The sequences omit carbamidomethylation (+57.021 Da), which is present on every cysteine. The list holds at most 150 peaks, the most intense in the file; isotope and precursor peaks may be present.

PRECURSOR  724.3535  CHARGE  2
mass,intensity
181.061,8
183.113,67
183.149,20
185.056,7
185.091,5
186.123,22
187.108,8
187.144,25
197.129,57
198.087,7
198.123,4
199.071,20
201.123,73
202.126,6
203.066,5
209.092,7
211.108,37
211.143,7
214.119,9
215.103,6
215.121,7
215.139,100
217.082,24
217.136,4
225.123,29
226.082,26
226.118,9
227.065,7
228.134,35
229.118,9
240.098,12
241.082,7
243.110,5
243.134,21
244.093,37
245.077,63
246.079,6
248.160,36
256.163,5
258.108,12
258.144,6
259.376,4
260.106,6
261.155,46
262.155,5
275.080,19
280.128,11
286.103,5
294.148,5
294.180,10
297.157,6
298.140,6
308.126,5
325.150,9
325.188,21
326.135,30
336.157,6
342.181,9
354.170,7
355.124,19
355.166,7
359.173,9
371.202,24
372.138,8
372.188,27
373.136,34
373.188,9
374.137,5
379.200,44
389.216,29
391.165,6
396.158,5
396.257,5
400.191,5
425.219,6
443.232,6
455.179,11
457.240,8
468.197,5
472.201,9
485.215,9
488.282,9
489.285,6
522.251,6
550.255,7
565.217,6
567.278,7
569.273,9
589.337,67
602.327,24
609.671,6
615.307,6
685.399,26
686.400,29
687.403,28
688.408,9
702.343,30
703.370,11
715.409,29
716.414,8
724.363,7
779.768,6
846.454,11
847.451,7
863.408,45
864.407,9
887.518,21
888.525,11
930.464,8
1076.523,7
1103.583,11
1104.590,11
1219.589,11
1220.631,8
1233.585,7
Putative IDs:
1. ELENVCNPIMTK 99%
Formula: C60H102N16O21S2
Mass error: +5.4 ppm
Share of listed intensity explained: 23%
Backbone bonds with an ion: 6 of 11
Neutral mass: 1446.692 Da
Order taken from the database: E1-L2, N4-V5, C6-N7, P8-I9, T11-K12
Fragment matches:
- a2, 215.14
- y5, 589.34
- y7, 863.41
- y3, 379.20
- y2, 248.16
- b2-H2O, 225.12
- b2, 243.13
- internal NPI, 325.19
- internal CNPI, 485.22
- y7 isotope, 864.41
- internal PIM, 342.18
- y9, 1076.52
- b5-H2O, 567.28
- b3-H2O, 354.17
- internal PIMT, 443.23

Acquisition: Source species: Leishmania mexicana MHOM/GT/2001/U1103. Sample details: strain: MHOM/GT/2001/U1103 Cas9 T7; material: flagellar skeletons (axonemes) of promastigotes; genotype: parental (Cas9 T7); extract: detergent- and salt-insoluble flagellar skeleton fraction. The digestion used trypsin. Run on Q Exactive, fragmented with HCD.